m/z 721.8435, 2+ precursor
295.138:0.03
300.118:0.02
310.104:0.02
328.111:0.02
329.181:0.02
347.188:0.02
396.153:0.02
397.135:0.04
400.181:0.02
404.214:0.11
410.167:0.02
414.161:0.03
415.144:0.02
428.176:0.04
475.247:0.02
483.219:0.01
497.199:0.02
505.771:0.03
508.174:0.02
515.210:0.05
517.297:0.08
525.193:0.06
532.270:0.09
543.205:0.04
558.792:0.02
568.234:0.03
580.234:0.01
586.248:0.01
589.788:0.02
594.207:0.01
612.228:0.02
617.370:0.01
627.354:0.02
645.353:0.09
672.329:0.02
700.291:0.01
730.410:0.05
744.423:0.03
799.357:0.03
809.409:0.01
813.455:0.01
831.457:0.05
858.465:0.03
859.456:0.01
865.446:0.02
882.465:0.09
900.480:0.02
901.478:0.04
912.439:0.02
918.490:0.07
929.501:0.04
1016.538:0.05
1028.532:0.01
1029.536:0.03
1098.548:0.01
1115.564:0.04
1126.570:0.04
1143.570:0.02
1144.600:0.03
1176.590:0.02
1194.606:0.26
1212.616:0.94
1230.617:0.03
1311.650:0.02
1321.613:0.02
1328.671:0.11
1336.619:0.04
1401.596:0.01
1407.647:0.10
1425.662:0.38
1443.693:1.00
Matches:
#1 DDPSQS[-18.0106]TNVLGEAK, 0.80
#2 something else, 0.20
Peak annotations:
347.188,y3
404.214,y4
517.297,y5
730.410,y7
831.457,y8
900.480,y9
1028.532,y10
1115.564,y11
1212.616,y12
328.111,b3
415.144,b4
543.205,b5
612.228,b6
329.181,y3-H2O
813.455,y8-H2O
882.465,y9-H2O
505.771,y10-H2O++
1098.548,y11-NH3
1194.606,y12-H2O
310.104,b3-H2O
397.135,b4-H2O
525.193,b5-H2O
594.207,b6-H2O
300.118,a3
515.210,a5
428.176,internal DPSQ
483.219,internal PSQS[-18.0106]T

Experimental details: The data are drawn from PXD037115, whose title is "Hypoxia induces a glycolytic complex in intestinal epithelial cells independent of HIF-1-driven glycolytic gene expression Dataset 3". The sample material stems from Homo sapiens. Sample conditions: strain: Caco-2; material: cells. Digestion: trypsin. Note that the instrument was Q Exactive. Multiply charged fragments may be listed at their singly charged m/z, since the data were charge-deconvoluted.